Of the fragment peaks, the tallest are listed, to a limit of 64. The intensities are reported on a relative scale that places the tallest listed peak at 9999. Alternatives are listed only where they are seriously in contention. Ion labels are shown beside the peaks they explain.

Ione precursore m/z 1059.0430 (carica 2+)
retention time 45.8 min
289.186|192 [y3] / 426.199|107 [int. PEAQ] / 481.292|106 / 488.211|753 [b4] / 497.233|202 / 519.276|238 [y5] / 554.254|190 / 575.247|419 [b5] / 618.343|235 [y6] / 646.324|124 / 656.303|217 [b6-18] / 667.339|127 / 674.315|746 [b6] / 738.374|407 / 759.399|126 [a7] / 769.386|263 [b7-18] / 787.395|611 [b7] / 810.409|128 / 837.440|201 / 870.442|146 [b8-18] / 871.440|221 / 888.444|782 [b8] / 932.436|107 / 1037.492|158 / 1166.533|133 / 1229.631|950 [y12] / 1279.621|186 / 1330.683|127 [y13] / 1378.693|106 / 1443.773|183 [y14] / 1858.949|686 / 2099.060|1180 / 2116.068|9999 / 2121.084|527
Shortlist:
- PFDQSVLTPEAQSVVTEAAK | 90%
Precursor mass error: +1.2 ppm; From protein: Outer membrane protein (CCNA_03609, A0A0H3CCM9); Position in protein: 300-319; Protein's organism: Caulobacter vibrioides; Precursor neutral mass: 2116.071 Da; Stretches of unproven order: P1-Q4, P9-V14, T16-E17, A18-K20

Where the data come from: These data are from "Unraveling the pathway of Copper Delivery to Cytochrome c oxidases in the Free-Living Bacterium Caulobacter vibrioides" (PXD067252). Source species: Caulobacter vibrioides NA1000. Conditions of this sample: strain: NA1000; material: whole cells. The proteins were cleaved with trypsin. The peptides were measured on timsTOF Pro.